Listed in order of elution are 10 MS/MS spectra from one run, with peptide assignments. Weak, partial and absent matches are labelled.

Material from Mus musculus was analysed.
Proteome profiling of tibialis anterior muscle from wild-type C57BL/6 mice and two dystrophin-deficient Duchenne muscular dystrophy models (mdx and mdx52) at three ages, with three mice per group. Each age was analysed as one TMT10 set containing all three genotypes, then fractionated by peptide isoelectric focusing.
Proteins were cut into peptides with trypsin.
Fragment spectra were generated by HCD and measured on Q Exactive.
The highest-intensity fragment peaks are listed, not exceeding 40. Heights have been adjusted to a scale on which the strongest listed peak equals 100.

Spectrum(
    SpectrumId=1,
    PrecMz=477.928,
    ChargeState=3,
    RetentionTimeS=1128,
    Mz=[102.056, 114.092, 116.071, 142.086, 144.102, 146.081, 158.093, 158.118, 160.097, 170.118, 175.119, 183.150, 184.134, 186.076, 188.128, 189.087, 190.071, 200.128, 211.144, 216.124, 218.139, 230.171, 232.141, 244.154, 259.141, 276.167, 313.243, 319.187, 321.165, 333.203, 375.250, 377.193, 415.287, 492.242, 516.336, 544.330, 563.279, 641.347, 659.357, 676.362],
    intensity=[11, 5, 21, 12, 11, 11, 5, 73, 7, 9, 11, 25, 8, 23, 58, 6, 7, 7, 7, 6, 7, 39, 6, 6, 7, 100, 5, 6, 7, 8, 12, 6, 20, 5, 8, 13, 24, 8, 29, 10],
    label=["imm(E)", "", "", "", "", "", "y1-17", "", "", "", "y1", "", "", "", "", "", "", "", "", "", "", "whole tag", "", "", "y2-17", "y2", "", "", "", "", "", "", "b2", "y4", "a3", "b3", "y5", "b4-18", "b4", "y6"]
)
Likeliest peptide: K(tmt)GEDPLATDTR, probability 98%

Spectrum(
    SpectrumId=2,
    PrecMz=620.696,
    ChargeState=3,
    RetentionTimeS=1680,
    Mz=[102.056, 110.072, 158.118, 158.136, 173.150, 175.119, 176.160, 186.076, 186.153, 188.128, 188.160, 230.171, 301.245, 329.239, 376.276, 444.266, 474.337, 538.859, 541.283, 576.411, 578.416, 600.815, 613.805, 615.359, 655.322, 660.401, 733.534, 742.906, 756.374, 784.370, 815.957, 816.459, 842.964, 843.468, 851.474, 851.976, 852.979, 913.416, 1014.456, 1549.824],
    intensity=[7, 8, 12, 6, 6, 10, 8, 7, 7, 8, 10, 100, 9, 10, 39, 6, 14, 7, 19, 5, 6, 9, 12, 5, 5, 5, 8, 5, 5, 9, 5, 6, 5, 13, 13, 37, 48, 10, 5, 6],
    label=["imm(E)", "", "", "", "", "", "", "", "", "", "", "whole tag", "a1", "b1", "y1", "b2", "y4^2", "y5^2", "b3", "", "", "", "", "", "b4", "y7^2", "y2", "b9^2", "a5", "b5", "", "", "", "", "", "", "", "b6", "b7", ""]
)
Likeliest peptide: (tmt)-VDD(-h2o)NEETIK(tmt)K(tmt), probability 85% / anything else, probability 15%

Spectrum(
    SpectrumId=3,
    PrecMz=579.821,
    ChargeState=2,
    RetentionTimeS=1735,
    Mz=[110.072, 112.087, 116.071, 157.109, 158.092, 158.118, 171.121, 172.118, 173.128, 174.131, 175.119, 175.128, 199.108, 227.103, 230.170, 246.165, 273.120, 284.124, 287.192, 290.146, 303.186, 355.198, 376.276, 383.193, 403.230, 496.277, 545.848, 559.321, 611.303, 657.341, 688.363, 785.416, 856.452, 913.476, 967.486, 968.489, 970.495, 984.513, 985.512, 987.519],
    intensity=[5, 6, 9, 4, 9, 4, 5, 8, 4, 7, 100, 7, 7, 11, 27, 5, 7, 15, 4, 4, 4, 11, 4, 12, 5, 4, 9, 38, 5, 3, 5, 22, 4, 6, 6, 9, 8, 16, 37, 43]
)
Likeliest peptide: unknown

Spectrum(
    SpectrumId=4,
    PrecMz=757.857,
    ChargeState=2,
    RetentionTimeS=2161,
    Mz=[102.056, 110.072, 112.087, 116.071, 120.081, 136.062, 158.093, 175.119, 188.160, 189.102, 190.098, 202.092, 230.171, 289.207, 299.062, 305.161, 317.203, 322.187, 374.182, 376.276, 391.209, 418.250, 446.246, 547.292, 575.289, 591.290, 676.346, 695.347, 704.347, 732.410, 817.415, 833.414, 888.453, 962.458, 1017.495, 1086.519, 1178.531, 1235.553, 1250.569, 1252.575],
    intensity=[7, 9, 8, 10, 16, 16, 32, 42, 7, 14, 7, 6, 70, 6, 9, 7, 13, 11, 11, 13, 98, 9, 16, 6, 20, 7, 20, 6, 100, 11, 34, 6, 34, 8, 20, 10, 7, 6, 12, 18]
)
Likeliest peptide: no reliable match

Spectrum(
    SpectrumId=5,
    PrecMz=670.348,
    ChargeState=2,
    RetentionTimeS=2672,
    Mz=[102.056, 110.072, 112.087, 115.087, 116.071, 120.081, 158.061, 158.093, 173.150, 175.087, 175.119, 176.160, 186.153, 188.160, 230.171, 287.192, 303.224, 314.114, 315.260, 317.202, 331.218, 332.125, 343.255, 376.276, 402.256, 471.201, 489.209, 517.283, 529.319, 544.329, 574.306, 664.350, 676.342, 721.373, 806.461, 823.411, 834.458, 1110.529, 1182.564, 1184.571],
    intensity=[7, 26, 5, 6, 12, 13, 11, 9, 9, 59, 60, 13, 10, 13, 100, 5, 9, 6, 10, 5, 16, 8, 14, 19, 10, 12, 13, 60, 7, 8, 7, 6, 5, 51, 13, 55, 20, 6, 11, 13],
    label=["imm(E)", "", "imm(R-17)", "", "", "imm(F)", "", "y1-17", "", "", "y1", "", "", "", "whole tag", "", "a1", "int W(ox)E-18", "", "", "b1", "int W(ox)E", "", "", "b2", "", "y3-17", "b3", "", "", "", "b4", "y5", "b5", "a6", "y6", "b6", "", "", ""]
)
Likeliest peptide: (tmt)-TADFGIW(ox)ER, probability 75% / anything else, probability 25%

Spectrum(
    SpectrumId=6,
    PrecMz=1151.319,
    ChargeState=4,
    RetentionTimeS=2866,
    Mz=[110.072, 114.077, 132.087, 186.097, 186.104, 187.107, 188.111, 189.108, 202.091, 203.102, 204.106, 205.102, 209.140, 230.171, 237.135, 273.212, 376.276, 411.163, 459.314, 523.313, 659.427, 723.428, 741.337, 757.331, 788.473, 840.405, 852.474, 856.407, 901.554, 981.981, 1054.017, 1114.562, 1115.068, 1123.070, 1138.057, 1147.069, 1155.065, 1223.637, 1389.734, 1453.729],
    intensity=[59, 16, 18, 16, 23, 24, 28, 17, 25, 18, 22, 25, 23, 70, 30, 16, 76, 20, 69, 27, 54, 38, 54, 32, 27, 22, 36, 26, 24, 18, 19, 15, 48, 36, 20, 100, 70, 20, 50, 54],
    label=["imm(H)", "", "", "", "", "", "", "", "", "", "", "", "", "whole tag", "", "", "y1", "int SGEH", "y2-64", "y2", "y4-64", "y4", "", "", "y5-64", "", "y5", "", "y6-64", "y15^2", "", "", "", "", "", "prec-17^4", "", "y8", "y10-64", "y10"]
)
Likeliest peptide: (tmt)-IFDRN(deam)ADGYIDAEELAEIFRASGEHVTEEEIESLM(ox)K(tmt), probability 50% / (tmt)-IFDRNADGYIDAEELAEIFRASGEHVTEEEIESLM(ox)K(tmt) selected as M+1, probability 10% / anything else, probability 40%
The 1 Da shift has two readings: isotope or deamidation.

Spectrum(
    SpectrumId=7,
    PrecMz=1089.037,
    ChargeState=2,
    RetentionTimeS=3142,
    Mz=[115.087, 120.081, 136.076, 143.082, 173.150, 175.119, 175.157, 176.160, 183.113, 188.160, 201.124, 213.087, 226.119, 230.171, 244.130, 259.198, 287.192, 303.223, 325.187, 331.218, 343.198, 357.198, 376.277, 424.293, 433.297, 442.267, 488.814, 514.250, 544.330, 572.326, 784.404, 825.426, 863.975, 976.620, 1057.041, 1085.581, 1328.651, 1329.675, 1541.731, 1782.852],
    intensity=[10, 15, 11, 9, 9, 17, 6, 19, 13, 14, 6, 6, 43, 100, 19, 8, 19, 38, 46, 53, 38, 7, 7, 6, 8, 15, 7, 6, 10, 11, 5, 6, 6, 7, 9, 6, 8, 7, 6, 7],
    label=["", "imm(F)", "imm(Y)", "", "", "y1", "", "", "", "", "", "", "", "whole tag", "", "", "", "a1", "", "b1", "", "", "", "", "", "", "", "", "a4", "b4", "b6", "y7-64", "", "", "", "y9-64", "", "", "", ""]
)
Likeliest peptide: (tmt)-TPGSPDNEFLFM(ox)YSVAR selected as M+1, probability 80% / anything else, probability 20%

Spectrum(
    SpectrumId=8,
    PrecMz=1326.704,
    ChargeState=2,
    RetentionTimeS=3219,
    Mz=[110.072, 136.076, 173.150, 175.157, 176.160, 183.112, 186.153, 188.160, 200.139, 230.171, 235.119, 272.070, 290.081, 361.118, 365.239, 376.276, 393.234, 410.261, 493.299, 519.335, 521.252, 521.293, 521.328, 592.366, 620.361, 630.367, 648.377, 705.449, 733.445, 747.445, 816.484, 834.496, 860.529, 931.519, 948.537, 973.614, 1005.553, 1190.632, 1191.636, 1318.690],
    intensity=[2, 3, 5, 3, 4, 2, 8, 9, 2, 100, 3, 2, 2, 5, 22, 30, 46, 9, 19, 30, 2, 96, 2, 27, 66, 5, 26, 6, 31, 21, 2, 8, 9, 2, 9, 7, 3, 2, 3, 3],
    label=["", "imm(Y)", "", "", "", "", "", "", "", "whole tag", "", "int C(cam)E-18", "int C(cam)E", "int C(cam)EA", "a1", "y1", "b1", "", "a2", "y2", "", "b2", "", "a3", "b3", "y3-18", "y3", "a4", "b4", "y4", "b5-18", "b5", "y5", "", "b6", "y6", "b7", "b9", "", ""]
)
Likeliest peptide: (tmt)-YQVITNGGQC(cam)EAELIVEE(me)K(tmt), probability 90%

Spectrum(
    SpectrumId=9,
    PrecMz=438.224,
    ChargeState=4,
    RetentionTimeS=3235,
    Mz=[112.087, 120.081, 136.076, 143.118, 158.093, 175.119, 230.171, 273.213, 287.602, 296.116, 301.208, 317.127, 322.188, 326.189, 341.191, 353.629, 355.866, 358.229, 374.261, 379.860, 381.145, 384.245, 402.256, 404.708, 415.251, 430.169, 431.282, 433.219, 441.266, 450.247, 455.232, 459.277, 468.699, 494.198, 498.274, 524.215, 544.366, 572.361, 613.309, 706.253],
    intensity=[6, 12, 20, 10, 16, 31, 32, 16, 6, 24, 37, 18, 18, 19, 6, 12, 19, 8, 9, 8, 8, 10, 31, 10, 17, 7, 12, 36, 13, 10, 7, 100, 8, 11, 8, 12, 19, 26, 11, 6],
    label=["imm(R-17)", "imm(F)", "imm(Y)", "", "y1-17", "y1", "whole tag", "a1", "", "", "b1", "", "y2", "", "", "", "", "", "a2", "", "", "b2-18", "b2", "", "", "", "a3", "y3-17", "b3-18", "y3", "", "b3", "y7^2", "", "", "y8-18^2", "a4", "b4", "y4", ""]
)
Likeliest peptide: (tmt)-ATGLIEGLDYQFR and a calcium ion in place of two protons (+37.947 Da), position not fixed by the fragments, probability 90%

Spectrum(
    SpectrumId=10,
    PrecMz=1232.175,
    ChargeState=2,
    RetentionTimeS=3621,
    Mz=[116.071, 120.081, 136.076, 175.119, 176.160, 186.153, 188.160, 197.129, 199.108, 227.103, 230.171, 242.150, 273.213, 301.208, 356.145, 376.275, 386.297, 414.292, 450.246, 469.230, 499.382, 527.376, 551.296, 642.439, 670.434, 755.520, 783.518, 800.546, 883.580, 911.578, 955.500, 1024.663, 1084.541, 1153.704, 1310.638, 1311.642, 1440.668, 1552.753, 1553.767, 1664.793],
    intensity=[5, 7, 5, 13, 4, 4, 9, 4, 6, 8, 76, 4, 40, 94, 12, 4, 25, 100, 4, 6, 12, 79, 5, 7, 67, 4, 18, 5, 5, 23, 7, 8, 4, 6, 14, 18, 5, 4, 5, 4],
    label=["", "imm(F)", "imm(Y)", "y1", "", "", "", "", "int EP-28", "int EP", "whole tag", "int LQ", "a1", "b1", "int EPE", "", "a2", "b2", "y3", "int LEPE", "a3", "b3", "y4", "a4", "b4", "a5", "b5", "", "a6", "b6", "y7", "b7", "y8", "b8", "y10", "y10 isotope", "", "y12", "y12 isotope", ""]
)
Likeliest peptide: (tmt)-ALLE(me)LQLEPEELYQTFQR, probability 45% / (tmt)-ALLE(me)LQLEPEEIYQTFQR, probability 45%
The sequence fits with Ile and with Leu.